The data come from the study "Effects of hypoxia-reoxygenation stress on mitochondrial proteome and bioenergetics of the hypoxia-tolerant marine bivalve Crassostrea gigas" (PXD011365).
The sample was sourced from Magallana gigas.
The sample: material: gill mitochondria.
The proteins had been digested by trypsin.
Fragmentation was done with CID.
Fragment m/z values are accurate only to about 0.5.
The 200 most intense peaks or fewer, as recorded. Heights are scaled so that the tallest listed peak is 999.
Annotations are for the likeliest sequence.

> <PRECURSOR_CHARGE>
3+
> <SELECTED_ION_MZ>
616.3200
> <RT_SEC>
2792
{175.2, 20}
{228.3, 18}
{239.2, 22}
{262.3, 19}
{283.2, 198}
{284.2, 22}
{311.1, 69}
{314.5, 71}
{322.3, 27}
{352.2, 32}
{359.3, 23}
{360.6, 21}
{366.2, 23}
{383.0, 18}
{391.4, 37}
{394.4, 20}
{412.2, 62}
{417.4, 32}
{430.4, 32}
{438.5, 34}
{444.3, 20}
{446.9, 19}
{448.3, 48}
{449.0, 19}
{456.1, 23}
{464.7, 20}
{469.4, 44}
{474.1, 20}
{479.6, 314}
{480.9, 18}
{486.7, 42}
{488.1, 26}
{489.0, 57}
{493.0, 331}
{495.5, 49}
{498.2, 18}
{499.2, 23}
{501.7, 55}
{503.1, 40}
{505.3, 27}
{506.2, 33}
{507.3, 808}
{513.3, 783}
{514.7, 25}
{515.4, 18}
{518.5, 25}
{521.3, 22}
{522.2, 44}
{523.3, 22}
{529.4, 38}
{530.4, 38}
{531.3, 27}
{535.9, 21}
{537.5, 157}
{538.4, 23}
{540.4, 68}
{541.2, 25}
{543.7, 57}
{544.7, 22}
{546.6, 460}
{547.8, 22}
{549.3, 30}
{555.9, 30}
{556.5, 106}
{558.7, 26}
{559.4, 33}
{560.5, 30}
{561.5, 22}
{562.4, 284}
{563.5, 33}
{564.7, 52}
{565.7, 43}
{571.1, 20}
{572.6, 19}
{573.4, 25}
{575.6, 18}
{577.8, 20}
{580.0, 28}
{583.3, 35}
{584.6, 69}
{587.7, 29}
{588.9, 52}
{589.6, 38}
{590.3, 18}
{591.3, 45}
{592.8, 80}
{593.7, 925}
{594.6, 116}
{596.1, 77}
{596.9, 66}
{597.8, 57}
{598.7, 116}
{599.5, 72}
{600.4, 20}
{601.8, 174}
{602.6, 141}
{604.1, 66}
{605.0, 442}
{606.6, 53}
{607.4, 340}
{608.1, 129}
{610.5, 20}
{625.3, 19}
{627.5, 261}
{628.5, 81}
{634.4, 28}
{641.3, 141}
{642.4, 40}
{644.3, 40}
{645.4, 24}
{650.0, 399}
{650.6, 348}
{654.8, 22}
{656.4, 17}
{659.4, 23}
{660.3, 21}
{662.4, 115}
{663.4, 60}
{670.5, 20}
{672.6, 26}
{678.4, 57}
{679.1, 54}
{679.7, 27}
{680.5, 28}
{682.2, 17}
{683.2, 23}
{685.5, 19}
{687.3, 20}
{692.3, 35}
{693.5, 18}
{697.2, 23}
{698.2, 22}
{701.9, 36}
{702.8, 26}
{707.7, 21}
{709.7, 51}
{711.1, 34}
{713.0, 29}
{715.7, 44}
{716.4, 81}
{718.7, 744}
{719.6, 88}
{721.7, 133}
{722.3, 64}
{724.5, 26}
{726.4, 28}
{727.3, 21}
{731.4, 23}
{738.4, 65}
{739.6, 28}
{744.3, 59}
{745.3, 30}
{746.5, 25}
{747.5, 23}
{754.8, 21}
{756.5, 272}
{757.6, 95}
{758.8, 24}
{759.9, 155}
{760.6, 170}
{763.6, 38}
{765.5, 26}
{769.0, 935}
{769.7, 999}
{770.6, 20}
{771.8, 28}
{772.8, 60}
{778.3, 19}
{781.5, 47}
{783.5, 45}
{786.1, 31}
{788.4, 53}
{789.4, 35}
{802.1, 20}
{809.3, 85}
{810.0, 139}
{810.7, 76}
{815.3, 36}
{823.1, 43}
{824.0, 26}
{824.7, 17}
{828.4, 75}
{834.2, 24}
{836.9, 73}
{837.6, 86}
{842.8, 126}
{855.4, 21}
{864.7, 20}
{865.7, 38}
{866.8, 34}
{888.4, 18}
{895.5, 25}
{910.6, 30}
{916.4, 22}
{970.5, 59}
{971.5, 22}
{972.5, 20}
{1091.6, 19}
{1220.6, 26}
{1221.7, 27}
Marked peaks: y5 = 627.5, y6 +E = 756.5, y10²⁺ = 593.7, y11²⁺ +L = 650.0, y12²⁺ +H = 718.7, y12³⁺ = 479.6, y13²⁺ +T = 769.0, y14²⁺ +F = 842.8, y14³⁺ = 562.4, b2 +YF = 311.1, b3 +T = 412.2, b4 +H = 549.3, b5 +L = 662.4, b9²⁺ = 546.6, b10 +E = 1220.6, y13-H2O²⁺ = 759.9, b9-H2O²⁺ = 537.5, b10-H2O²⁺ = 601.8, a2 = 283.2, y13³⁺ or y4-NH3 = 513.3, y11-NH3²⁺ or y11-H2O²⁺ = 641.3, y5 iso1 = 628.5, b5 iso1 = 663.4, y6 iso1 = 757.6
Proposed peptide: YFTHLGRTDEPLLER (confident)
Modified residues: none
Calculated mass: 1845.9373 Da
Error: +0.4 ppm
Bonds covered: 7 of 14
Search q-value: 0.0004
Stretches of unproven order: G6-D9, P11-R15